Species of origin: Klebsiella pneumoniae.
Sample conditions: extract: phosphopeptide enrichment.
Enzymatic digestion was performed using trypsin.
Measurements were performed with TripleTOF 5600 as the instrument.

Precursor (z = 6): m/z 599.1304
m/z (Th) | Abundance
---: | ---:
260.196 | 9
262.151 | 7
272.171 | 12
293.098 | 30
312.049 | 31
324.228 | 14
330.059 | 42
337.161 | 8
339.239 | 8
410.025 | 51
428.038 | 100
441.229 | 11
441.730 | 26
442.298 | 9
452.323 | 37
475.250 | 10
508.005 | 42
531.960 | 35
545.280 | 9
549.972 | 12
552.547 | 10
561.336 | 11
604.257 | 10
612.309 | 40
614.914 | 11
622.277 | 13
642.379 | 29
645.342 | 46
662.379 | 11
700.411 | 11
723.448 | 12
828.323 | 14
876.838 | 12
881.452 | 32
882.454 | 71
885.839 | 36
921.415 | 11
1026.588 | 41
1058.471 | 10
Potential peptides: {"KVTIAELDGVKPLLITGADDDDDHHGHDHGAAEK": "90%"}
Modifications: none
Monoisotopic mass: 3588.7445 Da
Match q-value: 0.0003
Marked peaks:
ion	m/z
y5	475.250
y6	612.309
y9	921.415
y10	1058.471
y15++	828.323
y15+++	552.547
y16++	885.839
b4	442.298
b6	642.379
b10	1026.588
y16-H2O++	876.838
int(PLL)	324.228
int(HGAA)	337.161
int(KPL)	339.239
int(KPLL)	452.323